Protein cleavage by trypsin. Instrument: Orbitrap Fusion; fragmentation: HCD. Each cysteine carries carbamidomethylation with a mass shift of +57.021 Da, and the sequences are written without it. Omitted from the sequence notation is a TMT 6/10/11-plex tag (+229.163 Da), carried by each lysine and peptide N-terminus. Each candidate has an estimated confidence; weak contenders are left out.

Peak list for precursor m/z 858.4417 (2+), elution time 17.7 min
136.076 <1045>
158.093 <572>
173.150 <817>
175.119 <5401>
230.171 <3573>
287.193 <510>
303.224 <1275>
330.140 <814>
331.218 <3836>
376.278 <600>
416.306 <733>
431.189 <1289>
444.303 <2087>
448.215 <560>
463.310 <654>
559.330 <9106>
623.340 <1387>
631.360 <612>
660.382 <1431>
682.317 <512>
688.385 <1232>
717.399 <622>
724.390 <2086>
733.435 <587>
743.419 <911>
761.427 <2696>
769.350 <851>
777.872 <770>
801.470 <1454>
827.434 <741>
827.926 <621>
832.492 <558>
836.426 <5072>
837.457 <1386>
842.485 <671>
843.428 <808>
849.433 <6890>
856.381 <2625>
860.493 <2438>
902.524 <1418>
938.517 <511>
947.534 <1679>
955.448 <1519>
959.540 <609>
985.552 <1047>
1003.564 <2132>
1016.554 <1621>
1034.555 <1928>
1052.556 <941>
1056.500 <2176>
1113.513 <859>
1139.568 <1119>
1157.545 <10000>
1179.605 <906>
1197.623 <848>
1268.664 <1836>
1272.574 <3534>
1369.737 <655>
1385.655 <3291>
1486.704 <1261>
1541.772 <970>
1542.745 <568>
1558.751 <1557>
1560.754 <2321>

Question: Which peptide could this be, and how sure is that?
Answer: TLDTTVSSYATGDR, 90%

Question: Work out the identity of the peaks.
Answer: y1 = 175.119; y4 = 448.215; y6 = 682.317; y7 = 769.350; y8 = 856.381; y9 = 955.448; y10 = 1056.500; y11 = 1157.545; y12 = 1272.574; y13 = 1385.655; b1 = 331.218; b2 = 444.303; b3 = 559.330; b4 = 660.382; b5 = 761.427; b6 = 860.493; b7 = 947.534; b8 = 1034.555; b9 = 1197.623; b10 = 1268.664; y1-NH3 = 158.093; y3-NH3 = 330.140; y4-NH3 = 431.189; b5-H2O = 743.419; b6-H2O = 842.485; b8-H2O = 1016.554; b9-H2O = 1179.605; a1 = 303.224; a2 = 416.306; a5 = 733.435; parent-H2O²⁺ = 849.433; immonium Y = 136.076; cleaved tag = 230.171

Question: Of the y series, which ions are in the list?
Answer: y1, y4, y6, y7, y8, y9, y10, y11, y12 and y13.